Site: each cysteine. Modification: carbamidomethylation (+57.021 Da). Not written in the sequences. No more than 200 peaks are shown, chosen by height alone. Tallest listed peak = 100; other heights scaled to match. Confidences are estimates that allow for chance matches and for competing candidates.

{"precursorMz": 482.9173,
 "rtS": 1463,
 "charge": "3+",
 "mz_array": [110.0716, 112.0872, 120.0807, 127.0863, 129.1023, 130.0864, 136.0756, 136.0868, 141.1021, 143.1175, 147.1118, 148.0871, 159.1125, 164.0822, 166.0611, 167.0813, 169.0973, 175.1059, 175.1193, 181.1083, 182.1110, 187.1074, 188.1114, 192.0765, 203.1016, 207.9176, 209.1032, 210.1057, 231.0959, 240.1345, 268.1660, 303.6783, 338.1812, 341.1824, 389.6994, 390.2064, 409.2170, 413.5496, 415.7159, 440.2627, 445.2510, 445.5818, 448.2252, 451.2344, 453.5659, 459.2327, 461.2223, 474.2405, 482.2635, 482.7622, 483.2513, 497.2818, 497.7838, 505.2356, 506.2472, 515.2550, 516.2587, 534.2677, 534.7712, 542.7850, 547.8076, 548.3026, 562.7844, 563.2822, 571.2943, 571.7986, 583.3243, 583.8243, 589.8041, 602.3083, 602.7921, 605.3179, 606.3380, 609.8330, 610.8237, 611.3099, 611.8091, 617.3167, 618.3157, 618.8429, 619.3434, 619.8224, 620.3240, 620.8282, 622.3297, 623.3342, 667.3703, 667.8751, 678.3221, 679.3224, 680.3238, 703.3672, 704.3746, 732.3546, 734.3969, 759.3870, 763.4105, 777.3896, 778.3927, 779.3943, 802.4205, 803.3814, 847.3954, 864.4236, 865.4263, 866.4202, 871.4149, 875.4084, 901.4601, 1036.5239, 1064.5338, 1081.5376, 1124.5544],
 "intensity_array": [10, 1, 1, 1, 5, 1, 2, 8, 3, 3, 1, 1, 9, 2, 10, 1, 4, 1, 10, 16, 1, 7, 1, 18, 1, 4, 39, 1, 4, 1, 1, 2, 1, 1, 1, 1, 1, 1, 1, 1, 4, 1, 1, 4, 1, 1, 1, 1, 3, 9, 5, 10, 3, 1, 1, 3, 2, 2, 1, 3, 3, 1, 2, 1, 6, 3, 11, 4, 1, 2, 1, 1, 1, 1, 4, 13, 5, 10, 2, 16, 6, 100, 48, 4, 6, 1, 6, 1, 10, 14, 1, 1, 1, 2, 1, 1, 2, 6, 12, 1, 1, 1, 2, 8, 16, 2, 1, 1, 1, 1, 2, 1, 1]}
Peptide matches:
  AHPGPVRDHAAYR (98%)
Modifications: none
Formula: C63H95N23O17
Calculated monoisotopic mass: 1445.7276 Da
Mass error: +1.7 ppm
Measured neutral mass: 1445.730 Da
Residues whose order the peaks leave open: A1-H2, P5-R7, H9-A10
Assigned peaks:
immonium H: 110.0716
immonium R-NH3: 112.0872
immonium Y: 136.0756
y(1): 175.1193
a(2): 181.1083
a(2) isotope: 182.1110
b(2): 209.1032
b(2) isotope: 210.1057
y(2): 338.1812
y(3): 409.2170
y(11)^3+: 413.5496
b(8)^2+: 415.7159
y(9)-NH3^2+: 534.2677
y(9)-NH3^2+ isotope: 534.7712
y(9)^2+: 542.7850
y(10)-NH3^2+: 562.7844
y(10)-NH3^2+ isotope: 563.2822
y(10)^2+: 571.2943
y(10)^2+ isotope: 571.7986
internal PVRDH: 605.3179
y(11)-H2O^2+: 610.8237
y(11)-NH3^2+: 611.3099
y(11)-NH3^2+ isotope: 611.8091
y(5): 617.3167
y(5) isotope: 618.3157
y(11)^2+: 619.8224
y(11)^2+ isotope: 620.3240
y(11)^2+ 2nd isotope: 620.8282
internal PGPVRD: 622.3297
internal PGPVRD isotope: 623.3342
y(6): 732.3546
y(7)-NH3: 871.4149
y(10)-NH3: 1124.5544
Likely interfering peptide: VSVYRQPD (2+), giving b(2) 187.1074, y(2) 231.0959, y(4) 515.2550, y(5) 678.3221, y(6) 777.3896, y(7) 864.4236

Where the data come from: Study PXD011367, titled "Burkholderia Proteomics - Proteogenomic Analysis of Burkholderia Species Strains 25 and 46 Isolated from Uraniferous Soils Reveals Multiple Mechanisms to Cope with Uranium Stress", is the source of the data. Biological source: Burkholderia sp. H5.7(2011). The sample: strain: SRS-46; genome: SAMN08567954; material: cells; treatment: uranyl nitrate; dose: 1000 µM uranium; time: 1 day; medium: 4 M medium with 0.04% yeast extract. Protease used: trypsin. The instrument in this experiment was Q Exactive.